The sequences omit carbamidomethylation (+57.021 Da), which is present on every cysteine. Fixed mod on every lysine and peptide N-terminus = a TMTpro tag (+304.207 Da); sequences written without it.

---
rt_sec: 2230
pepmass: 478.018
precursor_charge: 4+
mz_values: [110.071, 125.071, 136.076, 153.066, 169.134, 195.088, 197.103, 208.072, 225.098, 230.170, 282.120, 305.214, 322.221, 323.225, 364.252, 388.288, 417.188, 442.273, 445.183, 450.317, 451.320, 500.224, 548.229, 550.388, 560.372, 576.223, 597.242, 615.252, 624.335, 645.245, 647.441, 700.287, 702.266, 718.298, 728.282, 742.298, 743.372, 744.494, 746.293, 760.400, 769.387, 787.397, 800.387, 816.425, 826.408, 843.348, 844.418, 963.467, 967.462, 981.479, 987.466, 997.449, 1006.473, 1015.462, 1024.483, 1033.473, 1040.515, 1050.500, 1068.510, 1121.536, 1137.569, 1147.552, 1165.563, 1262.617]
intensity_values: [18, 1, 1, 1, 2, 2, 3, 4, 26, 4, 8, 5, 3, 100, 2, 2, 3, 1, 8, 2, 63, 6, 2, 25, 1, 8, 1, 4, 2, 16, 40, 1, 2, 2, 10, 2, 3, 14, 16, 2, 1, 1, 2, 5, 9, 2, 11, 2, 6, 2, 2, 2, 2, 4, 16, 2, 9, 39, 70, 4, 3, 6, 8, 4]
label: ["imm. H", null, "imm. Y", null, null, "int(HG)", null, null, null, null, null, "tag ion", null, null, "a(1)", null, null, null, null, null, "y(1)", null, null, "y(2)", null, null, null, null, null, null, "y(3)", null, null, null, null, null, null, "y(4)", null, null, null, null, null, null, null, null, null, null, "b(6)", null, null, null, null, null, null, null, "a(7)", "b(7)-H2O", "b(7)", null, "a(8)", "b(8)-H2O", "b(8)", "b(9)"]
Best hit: SHGYMSTPPPVK [98%]
Mods: only the fixed ones | Bond coverage: 6 of 11 | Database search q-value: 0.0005 | Organism: Rattus norvegicus

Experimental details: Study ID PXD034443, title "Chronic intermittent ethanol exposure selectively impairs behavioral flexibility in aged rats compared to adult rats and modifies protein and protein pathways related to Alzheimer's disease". This one is from Rattus norvegicus. Conditions of this sample: material: hippocampus; time: young adult (8 weeks old at start); tmt mix: ethanol gavage and water gavage rats; fraction: 10. Proteins were digested with trypsin. What were the spectra measured on? Q Exactive HF.